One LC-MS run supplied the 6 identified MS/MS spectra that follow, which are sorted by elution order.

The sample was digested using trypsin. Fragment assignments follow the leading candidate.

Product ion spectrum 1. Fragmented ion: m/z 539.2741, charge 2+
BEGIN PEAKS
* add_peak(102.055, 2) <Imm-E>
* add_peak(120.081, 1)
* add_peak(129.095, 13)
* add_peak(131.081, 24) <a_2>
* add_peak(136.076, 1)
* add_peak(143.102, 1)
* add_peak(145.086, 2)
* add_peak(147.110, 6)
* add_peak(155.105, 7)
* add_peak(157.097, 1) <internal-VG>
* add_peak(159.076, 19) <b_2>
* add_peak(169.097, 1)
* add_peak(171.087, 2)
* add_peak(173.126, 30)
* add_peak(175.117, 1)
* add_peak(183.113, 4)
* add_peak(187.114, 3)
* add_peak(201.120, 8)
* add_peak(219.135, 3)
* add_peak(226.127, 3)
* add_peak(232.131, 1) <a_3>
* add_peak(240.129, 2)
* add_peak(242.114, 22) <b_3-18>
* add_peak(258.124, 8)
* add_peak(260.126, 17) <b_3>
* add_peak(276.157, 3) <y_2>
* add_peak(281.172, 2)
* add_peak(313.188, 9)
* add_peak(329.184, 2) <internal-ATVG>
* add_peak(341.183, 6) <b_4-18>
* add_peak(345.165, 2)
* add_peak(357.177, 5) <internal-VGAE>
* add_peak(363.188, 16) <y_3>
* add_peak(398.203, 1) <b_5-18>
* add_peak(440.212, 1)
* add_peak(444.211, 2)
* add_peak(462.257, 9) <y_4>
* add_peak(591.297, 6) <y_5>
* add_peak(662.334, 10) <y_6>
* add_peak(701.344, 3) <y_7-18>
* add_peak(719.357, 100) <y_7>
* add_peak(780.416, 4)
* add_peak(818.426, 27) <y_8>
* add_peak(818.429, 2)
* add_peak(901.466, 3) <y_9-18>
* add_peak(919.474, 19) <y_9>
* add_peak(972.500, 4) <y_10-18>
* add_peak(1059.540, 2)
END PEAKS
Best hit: SATVGAEVSEK
Reliability: almost certain, 99%
Alternative assignments: none close
Error: -1.2 ppm
Intensity explained: 72%
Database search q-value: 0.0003
Stretches of unproven order: S1-A2, E10-K11

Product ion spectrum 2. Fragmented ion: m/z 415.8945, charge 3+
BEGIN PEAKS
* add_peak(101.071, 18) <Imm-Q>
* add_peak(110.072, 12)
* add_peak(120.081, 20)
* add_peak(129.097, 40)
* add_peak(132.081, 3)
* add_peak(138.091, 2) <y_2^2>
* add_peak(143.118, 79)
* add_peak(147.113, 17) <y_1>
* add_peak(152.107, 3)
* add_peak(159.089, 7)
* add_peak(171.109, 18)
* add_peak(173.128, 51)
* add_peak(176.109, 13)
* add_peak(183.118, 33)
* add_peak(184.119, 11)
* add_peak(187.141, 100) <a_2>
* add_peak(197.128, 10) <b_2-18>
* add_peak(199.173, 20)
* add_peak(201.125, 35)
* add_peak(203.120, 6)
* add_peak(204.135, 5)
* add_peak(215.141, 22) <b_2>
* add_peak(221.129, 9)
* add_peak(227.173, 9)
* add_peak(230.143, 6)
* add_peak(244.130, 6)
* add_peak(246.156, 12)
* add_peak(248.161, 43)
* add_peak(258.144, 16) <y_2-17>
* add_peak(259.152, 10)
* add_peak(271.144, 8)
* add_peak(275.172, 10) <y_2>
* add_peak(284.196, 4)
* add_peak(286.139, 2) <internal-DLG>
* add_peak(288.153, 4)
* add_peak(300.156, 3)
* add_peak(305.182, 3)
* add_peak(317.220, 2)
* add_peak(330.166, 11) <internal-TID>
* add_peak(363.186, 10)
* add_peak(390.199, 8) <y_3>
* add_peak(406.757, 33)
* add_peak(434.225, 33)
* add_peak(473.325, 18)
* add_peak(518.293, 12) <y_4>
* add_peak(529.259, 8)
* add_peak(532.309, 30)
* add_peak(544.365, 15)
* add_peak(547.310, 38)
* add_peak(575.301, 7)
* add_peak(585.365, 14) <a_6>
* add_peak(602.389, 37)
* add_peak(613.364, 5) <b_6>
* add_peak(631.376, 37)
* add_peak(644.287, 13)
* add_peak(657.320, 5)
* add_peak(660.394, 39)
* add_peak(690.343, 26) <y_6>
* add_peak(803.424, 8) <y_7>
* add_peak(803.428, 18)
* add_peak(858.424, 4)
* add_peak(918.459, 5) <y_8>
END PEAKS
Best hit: ITIDLGDKDQK
Reliability: almost certain, 99%
Alternative assignments: none close
Error: +0.4 ppm
Intensity explained: 26%
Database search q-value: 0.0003
Stretches of unproven order: I1-T2

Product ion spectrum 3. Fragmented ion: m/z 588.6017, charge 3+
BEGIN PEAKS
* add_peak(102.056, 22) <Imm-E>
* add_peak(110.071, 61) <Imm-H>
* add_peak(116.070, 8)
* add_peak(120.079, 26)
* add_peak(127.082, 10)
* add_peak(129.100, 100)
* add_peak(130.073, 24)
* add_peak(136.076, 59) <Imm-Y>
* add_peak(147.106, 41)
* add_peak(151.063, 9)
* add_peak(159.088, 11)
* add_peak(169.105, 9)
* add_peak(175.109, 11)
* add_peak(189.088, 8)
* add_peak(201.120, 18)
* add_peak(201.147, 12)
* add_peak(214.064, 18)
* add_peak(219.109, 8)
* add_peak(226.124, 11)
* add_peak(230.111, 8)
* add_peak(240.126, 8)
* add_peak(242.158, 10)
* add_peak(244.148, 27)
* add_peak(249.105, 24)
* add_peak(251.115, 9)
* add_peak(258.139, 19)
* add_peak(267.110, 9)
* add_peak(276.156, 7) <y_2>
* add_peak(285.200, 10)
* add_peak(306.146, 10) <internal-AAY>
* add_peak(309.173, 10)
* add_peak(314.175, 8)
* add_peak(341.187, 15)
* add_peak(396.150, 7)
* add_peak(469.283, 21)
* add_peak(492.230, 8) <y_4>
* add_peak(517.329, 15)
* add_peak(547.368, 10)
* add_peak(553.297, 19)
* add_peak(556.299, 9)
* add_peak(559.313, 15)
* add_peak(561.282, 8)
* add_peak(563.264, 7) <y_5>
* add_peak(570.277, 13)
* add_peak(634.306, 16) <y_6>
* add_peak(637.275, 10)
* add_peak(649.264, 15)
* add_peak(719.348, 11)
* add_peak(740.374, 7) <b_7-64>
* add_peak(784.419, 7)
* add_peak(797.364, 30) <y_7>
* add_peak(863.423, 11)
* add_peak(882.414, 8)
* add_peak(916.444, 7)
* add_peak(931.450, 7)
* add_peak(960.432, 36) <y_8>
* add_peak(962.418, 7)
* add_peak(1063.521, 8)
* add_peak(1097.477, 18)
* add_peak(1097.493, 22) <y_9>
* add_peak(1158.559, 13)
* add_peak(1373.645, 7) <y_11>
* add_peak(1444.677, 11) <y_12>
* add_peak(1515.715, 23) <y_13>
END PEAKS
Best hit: TM(+15.99)AAYLHYYAASEEK
Reliability: almost certain, 99%
Alternative assignments: none close
Error: -2.2 ppm
Intensity explained: 31%
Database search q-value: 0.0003
Stretches of unproven order: T1-M2, Y5-L6, S12-E13, E14-K15

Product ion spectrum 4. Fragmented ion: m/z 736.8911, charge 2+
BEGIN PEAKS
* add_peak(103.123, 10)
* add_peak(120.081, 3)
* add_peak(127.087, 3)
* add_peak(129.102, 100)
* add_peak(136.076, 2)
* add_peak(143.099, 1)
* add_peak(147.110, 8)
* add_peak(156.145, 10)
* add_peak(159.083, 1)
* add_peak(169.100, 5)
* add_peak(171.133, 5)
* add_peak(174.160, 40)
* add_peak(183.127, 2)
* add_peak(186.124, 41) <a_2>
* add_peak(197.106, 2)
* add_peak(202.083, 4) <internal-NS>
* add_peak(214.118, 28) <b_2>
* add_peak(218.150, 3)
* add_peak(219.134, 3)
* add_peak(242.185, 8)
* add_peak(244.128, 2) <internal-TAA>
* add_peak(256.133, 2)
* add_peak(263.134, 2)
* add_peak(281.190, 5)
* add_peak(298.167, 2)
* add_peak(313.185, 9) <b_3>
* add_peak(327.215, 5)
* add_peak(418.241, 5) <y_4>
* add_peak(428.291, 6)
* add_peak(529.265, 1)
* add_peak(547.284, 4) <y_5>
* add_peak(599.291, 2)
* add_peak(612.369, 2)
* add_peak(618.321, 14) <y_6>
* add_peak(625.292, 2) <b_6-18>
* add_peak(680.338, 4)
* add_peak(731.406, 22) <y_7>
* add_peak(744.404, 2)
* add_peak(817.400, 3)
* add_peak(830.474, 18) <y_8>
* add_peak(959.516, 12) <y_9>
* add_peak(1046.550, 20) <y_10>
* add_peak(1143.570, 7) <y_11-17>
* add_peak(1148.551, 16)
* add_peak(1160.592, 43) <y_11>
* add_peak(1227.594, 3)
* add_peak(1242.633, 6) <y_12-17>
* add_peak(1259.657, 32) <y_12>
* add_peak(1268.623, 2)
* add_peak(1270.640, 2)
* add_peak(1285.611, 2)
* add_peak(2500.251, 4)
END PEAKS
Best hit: NVVNSEVIAETAAR
Reliability: almost certain, 99%
Alternative assignments: none close
Error: +3.1 ppm
Intensity explained: 50%
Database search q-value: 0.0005
Stretches of unproven order: N1-V2, T11-R14

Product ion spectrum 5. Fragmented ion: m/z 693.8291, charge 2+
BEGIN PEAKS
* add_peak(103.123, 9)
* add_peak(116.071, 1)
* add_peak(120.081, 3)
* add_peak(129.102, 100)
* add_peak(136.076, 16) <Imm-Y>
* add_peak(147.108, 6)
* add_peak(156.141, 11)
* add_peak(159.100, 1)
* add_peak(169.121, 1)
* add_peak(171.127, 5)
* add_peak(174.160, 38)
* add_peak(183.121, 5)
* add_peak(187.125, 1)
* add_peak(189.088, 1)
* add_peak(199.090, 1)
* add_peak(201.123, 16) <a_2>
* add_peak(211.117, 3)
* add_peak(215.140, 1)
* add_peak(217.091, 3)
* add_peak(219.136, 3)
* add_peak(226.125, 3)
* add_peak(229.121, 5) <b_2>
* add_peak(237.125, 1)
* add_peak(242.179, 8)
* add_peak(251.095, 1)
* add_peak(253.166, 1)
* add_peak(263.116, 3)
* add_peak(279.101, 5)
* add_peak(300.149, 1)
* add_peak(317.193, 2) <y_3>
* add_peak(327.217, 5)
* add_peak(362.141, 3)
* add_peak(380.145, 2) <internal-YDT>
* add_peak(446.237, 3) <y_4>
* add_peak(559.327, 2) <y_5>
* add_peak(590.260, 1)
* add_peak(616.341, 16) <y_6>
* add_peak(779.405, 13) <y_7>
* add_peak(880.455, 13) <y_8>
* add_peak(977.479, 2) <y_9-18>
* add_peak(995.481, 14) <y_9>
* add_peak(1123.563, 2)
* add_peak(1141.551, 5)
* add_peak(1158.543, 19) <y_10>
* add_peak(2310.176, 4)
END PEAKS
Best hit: EVYDTYGLEAAR
Reliability: almost certain, 99%
Alternative assignments: none close
Error: -1.9 ppm
Intensity explained: 34%
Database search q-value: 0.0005
Stretches of unproven order: E1-V2, A10-R12

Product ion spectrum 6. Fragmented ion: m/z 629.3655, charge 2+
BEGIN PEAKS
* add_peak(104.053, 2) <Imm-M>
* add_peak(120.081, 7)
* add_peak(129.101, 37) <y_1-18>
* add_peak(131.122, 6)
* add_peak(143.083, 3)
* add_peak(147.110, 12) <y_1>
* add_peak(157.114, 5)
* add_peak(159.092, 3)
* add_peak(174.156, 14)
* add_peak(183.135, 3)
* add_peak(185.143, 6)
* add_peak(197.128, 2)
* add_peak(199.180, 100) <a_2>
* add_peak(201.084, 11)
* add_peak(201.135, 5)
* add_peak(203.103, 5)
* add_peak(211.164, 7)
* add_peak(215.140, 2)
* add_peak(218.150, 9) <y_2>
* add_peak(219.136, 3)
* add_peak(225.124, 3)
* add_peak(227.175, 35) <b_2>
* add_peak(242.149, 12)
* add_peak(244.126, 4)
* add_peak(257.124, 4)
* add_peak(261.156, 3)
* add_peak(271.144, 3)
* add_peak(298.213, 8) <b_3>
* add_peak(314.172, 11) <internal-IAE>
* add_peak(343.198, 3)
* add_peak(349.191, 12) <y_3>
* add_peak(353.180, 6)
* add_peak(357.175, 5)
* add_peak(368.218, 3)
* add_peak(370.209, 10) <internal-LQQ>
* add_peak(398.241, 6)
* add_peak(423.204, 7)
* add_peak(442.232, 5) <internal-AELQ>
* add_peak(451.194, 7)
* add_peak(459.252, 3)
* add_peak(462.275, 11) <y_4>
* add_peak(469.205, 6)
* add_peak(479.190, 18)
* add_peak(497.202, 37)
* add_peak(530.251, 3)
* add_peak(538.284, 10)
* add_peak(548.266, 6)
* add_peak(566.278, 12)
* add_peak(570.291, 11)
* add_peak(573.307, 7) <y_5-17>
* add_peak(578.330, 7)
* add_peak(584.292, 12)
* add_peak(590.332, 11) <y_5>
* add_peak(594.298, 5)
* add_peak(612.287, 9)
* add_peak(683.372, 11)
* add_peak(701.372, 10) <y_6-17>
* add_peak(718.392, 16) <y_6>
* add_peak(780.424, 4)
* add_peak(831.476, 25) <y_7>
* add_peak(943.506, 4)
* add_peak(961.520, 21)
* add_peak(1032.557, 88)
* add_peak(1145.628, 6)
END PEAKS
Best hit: LIAELQQIMAK
Reliability: almost certain, 99%
Alternative assignments: none close
Error: +0.2 ppm
Intensity explained: 43%
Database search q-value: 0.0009
Stretches of unproven order: none